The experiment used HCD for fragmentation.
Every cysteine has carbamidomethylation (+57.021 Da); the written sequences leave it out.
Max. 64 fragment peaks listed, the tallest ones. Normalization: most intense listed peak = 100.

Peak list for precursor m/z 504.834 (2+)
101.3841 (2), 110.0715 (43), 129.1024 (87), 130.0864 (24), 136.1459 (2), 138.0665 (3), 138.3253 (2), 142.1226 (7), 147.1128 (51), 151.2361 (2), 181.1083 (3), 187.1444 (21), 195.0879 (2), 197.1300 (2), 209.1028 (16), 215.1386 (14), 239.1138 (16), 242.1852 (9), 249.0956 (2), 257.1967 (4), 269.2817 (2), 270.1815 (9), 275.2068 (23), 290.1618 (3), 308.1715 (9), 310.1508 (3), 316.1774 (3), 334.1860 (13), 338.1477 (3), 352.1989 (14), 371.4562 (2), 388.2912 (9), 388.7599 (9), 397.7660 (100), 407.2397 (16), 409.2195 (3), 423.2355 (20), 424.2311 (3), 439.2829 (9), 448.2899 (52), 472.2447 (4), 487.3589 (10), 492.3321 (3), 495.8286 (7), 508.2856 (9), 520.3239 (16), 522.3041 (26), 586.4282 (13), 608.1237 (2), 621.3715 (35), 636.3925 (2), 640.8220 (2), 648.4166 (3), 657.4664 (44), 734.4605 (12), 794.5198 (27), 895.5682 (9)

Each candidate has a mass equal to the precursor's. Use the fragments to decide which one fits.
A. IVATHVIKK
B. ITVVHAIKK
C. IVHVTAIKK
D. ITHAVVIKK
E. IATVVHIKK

(D)
Matches among the b and y ions: 9 for A, 10 for B, 7 for C, 16 for D and 7 for E.

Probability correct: 99%
What each peak is: y7(2+) at 397.7660; y1-18 at 129.1024; y8(2+) at 448.2899; y1 at 147.1128; y6 at 657.4664; immonium H at 110.0715; b6 at 621.3715; y7 at 794.5198; b5 at 522.3041; y1-17 at 130.0864; y2 at 275.2068; a2 at 187.1444; b4 at 423.2355; internal-TH at 239.1138; internal-HAVV at 407.2397; internal-HA at 209.1028; b3 at 352.1989; b2 at 215.1386; b3-18 at 334.1860; y5 at 586.4282; b7 at 734.4605; y4 at 487.3589; y8-18(2+) at 439.2829; y8 at 895.5682; internal-HAV at 308.1715; y3 at 388.2912; internal-AVV at 270.1815; internal-IK at 242.1852; prec-18(2+) at 495.8286; y2-18 at 257.1967; internal-THA at 310.1508; internal-THAV at 409.2195; internal-HA-28 at 181.1083; b2-18 at 197.1300